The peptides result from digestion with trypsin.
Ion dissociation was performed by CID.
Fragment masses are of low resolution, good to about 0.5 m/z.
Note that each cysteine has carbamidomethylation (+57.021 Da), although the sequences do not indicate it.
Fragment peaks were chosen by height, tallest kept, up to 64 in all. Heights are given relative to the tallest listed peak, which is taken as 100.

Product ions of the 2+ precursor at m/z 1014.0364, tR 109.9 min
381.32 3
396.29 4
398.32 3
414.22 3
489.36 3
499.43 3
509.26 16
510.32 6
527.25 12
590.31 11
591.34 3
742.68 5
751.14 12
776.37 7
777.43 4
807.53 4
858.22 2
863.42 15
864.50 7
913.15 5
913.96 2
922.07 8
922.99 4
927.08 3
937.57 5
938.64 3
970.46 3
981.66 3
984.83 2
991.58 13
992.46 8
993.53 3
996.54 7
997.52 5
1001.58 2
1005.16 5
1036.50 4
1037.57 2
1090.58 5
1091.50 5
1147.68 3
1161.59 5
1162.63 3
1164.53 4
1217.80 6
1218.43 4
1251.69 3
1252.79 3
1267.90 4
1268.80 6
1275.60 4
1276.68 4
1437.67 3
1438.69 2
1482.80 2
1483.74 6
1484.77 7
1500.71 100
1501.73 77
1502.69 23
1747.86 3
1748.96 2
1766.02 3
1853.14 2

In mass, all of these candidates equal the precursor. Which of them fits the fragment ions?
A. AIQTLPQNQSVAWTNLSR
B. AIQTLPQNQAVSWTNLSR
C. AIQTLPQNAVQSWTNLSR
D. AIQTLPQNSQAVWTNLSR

Option C.

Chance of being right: 99%
What each peak is: {"396.29": "b4-H2O", "414.22": "b4", "489.36": "y4", "499.43": "a5", "509.26": "b5-H2O", "527.25": "b5", "590.31": "y5", "591.34": "y5 isotope", "751.14": "y13^2", "776.37": "y6", "777.43": "y6 isotope", "807.53": "y14^2", "863.42": "y7", "864.50": "y7 isotope", "922.07": "y16^2", "937.57": "b9", "938.64": "b9 isotope", "991.58": "y8", "992.46": "y8 isotope", "1005.16": "precursor-H2O^2", "1036.50": "b10", "1037.57": "b10 isotope", "1090.58": "y9", "1147.68": "b11-NH3", "1161.59": "y10", "1162.63": "y10 isotope", "1164.53": "b11", "1251.69": "b12", "1275.60": "y11", "1276.68": "y11 isotope", "1437.67": "b13", "1438.69": "b13 isotope", "1482.80": "y13-H2O", "1483.74": "y13-NH3", "1484.77": "y13-NH3 isotope", "1500.71": "y13", "1501.73": "y13 isotope", "1747.86": "b16-H2O", "1766.02": "b16"}